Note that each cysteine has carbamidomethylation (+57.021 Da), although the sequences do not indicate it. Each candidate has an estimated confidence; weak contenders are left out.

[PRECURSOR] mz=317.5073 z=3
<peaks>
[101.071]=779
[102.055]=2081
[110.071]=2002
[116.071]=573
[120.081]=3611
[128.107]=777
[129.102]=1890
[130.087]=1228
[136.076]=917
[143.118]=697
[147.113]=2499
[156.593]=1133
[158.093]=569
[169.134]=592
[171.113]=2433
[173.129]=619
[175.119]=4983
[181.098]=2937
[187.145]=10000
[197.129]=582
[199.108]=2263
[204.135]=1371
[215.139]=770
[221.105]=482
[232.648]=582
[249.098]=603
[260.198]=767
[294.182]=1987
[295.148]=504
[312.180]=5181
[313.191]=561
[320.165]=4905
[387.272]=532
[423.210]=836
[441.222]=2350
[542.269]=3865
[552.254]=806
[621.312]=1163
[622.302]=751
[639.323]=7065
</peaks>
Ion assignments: y1+ = 175.119 | y2+ = 312.180 | y2++ = 156.593 | y3+ = 441.222 | y4+ = 542.269 | y5++ = 320.165 | b2+ = 199.108 | y1-NH3+ = 158.093 | y3-H2O+ = 423.210 | b2-H2O+ = 181.098 | b3-H2O+ = 294.182 | a2+ = 171.113 | internal TI-CO = 187.145 | internal TI-H2O = 197.129 | internal TI = 215.139 | imm. E = 102.055 | imm. H = 110.071
Suggested sequence: PTIPTEHR (confidence 99%)
Mods: none
Molecular formula: C41H67N13O13
Theoretical neutral mass: 949.4981 Da
Mass error: +2.0 ppm
Intensity explained: 62%
Bonds covered: 6 of 7
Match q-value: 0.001
Precursor neutral mass: 949.500 Da
Cleavage: one end was not made by the enzyme

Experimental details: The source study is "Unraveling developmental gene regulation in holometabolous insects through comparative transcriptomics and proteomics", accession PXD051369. This sample is of Bombyx mori origin. Experimental condition: material: whole animal; time: pupa, day 3 post-pupation; stage: pupa. The peptides result from digestion with trypsin. Spectra were recorded on Orbitrap Exploris 480 using HCD fragmentation.